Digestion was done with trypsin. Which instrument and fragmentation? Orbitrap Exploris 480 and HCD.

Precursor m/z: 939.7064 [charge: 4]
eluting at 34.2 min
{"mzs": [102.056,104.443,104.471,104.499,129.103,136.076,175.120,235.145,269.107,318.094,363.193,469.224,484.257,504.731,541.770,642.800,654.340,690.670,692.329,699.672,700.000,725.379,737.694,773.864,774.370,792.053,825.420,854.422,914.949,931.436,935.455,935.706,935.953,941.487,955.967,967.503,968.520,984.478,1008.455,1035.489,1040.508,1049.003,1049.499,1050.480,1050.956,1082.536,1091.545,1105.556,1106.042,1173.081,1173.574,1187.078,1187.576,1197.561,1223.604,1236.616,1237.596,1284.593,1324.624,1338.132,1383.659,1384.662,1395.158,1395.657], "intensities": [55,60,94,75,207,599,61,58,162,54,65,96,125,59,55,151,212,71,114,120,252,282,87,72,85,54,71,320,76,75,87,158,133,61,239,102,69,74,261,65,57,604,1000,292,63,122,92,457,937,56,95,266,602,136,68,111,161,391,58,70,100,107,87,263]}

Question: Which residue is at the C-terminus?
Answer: R = arginine.

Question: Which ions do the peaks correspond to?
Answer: b18^2 isotope = 1049.499, b18^2 = 1049.003, b20^2 isotope = 1187.576, imm. Y = 136.076, y11 = 1284.593, y7 = 854.422, y6 = 725.379, b20^2 = 1187.078, b24^2 isotope = 1395.657, b18^3 isotope = 700.000, b16^2 = 955.967, y5 = 654.340, b2 = 269.107, precursor-17^4 isotope = 935.706, y11^2 = 642.800, y10 = 1197.561, precursor-17^4 2nd isotope = 935.953, y8^2 = 484.257, y9 = 1082.536, b18^3 = 699.672, y12^2 = 692.329, b21^2 = 1236.616, y12 isotope = 1384.662, y8 = 967.503, y12 = 1383.659, y3 = 469.224, precursor-17^4 = 935.455, b24^2 = 1395.158, y13^2 isotope = 774.370, b17^2 = 984.478, y13^2 = 773.864, y6^2 = 363.193, y1 = 175.120, y27^3 = 1040.508, imm. E = 102.056, y9^2 = 541.770, int SDD = 318.094

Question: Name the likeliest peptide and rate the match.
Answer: MHPDRSELGNRELLFDGEIYVSDDLEAGKMYR
Confidence in the match: very strong
Not ruled out: none

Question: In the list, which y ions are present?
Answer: y1, y3, y5, y6, y7, y8, y9, y10, y11, y12, y13 and y27.

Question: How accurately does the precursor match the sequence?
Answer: With a calculated m/z of 939.7003, the error comes to +6.5 ppm.

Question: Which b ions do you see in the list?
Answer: b2, b16, b17, b18, b20, b21 and b24.